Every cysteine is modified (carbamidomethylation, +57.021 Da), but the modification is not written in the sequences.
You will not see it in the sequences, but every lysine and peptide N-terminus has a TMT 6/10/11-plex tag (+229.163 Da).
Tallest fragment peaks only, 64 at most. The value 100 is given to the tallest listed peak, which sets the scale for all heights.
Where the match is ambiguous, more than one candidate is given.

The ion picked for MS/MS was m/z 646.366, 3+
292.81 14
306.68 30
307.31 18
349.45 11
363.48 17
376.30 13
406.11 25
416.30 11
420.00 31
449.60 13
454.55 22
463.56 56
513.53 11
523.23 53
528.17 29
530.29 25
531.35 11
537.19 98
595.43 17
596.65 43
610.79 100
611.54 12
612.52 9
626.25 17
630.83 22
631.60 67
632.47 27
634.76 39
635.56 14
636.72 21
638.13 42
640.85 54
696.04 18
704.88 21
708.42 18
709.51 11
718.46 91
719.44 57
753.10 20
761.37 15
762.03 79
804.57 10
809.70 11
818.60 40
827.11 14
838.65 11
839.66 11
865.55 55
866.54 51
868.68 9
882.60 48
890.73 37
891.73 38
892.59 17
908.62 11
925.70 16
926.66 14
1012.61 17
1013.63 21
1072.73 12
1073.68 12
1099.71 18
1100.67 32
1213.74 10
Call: RPEILSFFSTNLQR (prob. 99%)
Bonds covered: 9 of 13 | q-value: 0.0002 | Species: Homo sapiens | Order not fixed by the main ion series: R1-E3, L12-R14
Fragment assignments:
306.68	b3++
363.48	b4++
416.30	y3
420.00	b5++
463.56	b6++
530.29	y4
531.35	y4 isotope
537.19	b7++
595.43	b3-NH3
610.79	b8++
631.60	y5
632.47	y5 isotope
640.85	p-H2O+++
704.88	b10++
708.42	b4-NH3
709.51	b4-NH3 isotope
718.46	y6
761.37	b11++
838.65	b5
865.55	y7
908.62	b6-NH3
925.70	b6
1012.61	y8
1072.73	b7
1099.71	y9

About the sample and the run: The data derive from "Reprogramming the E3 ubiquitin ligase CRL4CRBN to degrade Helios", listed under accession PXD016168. The sample was prepared from Homo sapiens. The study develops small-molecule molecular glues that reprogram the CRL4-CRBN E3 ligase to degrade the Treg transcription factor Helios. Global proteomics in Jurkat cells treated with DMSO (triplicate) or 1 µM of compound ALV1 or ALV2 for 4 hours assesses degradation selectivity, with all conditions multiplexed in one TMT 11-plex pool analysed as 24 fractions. Conditions of this sample: run type: fraction series; strain: Jurkat; material: cells; health: T-cell acute lymphoblastic leukemia cell line; time: 4 hours; tmt channels: vehicle (DMSO) x3, ALV1 1 µM, ALV2 1 µM; fraction: 18. Peptides were produced with trypsin as the protease. Instrument used: Orbitrap Fusion Lumos. Fragmentation used: CID. Expect fragment mass errors of up to 0.5 m/z.